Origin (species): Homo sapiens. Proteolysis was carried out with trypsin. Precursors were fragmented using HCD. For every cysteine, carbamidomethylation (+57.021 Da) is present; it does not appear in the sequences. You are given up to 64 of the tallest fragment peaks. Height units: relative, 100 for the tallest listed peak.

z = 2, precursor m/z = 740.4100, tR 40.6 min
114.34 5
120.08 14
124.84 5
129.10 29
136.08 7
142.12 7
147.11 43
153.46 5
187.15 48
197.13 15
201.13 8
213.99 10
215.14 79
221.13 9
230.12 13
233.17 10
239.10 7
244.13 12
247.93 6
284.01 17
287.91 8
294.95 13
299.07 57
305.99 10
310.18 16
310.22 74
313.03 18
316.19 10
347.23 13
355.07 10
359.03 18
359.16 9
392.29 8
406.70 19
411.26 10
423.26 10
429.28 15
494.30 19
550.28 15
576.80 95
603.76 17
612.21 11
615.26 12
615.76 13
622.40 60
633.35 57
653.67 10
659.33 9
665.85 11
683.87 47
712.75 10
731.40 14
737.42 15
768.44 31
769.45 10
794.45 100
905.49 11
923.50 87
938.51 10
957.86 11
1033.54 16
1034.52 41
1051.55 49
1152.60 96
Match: LTITQEGN(deam)KFTVK
Probability correct: 99%
Chemical formula: C66H110N16O22; Calculated mass: 1478.7981 Da; Precursor error: +5.0 ppm; Matched intensity: 70%; Cleavages seen: 11 of 12; Species: Homo sapiens; Neutral mass: 1478.805 Da
Fragment matches: y1 (147.11), y3 (347.23), y4 (494.30), y5 (622.40), y6 (737.42), y7 (794.45), y8 (923.50), y9 (1051.55), y10 (1152.60), y10 2+ (576.80), y11 2+ (633.35), y12 2+ (683.87), b2 (215.14), b4 (429.28), y1-H2O (129.10), y8-H2O (905.49), y9-H2O (1033.54), y9-NH3 (1034.52), b2-H2O (197.13), b3-H2O (310.22), b4-H2O (411.26), a2 (187.15), parent-H2O 2+ (731.40), TV internal (201.13), TQ internal (230.12), N(deam)K internal (244.13), TQE internal (359.16), imm F (120.08)